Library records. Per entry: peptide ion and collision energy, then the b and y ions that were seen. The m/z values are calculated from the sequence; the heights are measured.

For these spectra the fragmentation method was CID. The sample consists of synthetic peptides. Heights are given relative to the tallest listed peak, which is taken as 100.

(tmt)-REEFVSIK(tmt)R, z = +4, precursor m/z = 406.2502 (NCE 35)
1) 175.119	12 = y1
2) 193.639	2 = b1^2
3) 244.836	5 = y4^3
4) 258.161	5 = b2^2
5) 323.234	19 = y3^2
6) 366.750	21 = y4^2
7) 386.271	3 = b1
8) 396.216	7 = b4^2
9) 416.284	16 = y5^2
10) 445.750	10 = b5^2
11) 483.294	100 = b8^3
12) 489.266	53 = b6^2
13) 489.819	62 = y6^2
14) 515.314	3 = b2
15) 532.377	2 = y2
16) 545.808	7 = b7^2
17) 554.340	10 = y7^2
18) 618.861	3 = y8^2

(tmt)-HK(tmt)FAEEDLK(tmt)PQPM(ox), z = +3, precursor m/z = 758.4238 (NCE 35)
1) 263.106	20 = y2
2) 436.281	3 = b3^2
3) 471.800	9 = b4^2
4) 488.217	17 = y4
5) 536.321	9 = b5^2
6) 600.843	9 = b6^2
7) 658.356	51 = b7^2
8) 714.898	9 = b8^2
9) 845.475	6 = y5
10) 893.527	100 = b9^2
11) 942.053	3 = b10^2
12) 954.021	3 = y12^2
13) 958.559	9 = y6
14) 1006.083	77 = b11^2
15) 1315.705	3 = b7

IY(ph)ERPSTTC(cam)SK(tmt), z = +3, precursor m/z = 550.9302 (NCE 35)
1) 232.158	6 = y2^2
2) 312.173	14 = y3^2
3) 321.636	1 = b4^2
4) 357.121	20 = b2
5) 362.697	12 = y4^2
6) 370.162	3 = b5^2
7) 376.276	65 = y1
8) 413.221	4 = y5^2
9) 413.678	5 = b6^2
10) 456.737	7 = y6^2
11) 463.308	100 = y2
12) 464.202	45 = b7^2
13) 486.164	11 = b3
14) 505.263	51 = y7^2
15) 514.726	61 = b8^2
16) 583.313	15 = y8^2
17) 594.741	18 = b9^2
18) 623.338	55 = y3
19) 638.257	16 = b10^2
20) 642.265	15 = b4
21) 647.835	55 = y9^2
22) 724.386	12 = y4
23) 739.317	6 = b5
24) 769.350	76 = y10^2
25) 825.434	2 = y5
26) 826.349	4 = b6
27) 927.397	6 = b7
28) 1009.519	1 = y7
29) 1028.445	2 = b8

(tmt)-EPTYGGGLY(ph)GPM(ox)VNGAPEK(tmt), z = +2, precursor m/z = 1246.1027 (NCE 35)
1) 359.213	11 = b1
2) 376.276	13 = y1
3) 456.266	1 = b2
4) 505.318	2 = y2
5) 557.313	7 = b3
6) 602.371	100 = y3
7) 673.408	12 = y4
8) 720.377	20 = b4
9) 730.430	26 = y5
10) 777.398	13 = b5
11) 834.419	17 = b6
12) 844.473	32 = y6
13) 886.418	2 = y15^2
14) 891.441	17 = b7
15) 943.541	12 = y7
16) 1004.525	29 = b8
17) 1018.474	9 = y17^2
18) 1067.000	36 = y18^2
19) 1090.576	2 = y8
20) 1187.629	38 = y9
21) 1247.555	4 = b9
22) 1304.576	15 = b10
23) 1401.629	2 = b11
24) 1487.680	10 = y11
25) 1548.664	5 = b12
26) 1600.764	5 = y12
27) 1647.733	14 = b13
28) 1657.786	8 = y13
29) 1714.807	7 = y14
30) 1761.776	14 = b14
31) 1771.829	14 = y15
32) 1818.797	6 = b15
33) 1889.834	41 = b16
34) 1934.892	5 = y16

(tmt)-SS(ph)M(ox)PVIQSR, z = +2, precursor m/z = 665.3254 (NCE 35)
1) 262.151	11 = y2
2) 317.202	12 = b1
3) 390.210	28 = y3
4) 423.729	2 = y7^2
5) 484.201	51 = b2
6) 503.294	23 = y4
7) 507.228	2 = y8^2
8) 602.362	6 = y5
9) 631.236	14 = b3
10) 699.415	100 = y6
11) 728.289	1 = b4
12) 827.357	17 = b5
13) 846.450	99 = y7
14) 940.441	27 = b6
15) 1013.449	8 = y8
16) 1068.500	13 = b7
17) 1155.532	2 = b8

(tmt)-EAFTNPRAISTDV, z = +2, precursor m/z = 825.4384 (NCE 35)
1) 359.213	3 = b1
2) 430.250	2 = b2
3) 523.285	5 = b7^2
4) 558.804	3 = b8^2
5) 577.318	4 = b3
6) 615.346	5 = b9^2
7) 658.862	2 = b10^2
8) 678.366	4 = b4
9) 709.385	3 = b11^2
10) 761.415	2 = y7
11) 766.899	100 = b12^2
12) 792.409	15 = b5
13) 858.468	7 = y8
14) 972.511	2 = y9
15) 1073.559	5 = y10
16) 1220.627	4 = y11
17) 1291.664	6 = y12

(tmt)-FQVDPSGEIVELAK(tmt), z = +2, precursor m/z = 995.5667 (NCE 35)
1) 376.276	6 = y1
2) 377.239	6 = b1
3) 447.313	5 = y2
4) 505.297	11 = b2
5) 560.397	8 = y3
6) 604.366	9 = b3
7) 689.440	8 = y4
8) 719.393	100 = b4
9) 788.508	5 = y5
10) 807.451	1 = y13^2
11) 901.592	5 = y6
12) 903.477	2 = b6
13) 960.499	3 = b7
14) 1030.635	1 = y7
15) 1087.656	4 = y8
16) 1089.541	5 = b8
17) 1174.688	2 = y9
18) 1202.625	5 = b9
19) 1271.741	96 = y10
20) 1301.694	4 = b10
21) 1386.768	13 = y11
22) 1430.736	6 = b11
23) 1485.836	5 = y12
24) 1543.821	4 = b12
25) 1613.895	5 = y13
26) 1614.858	8 = b13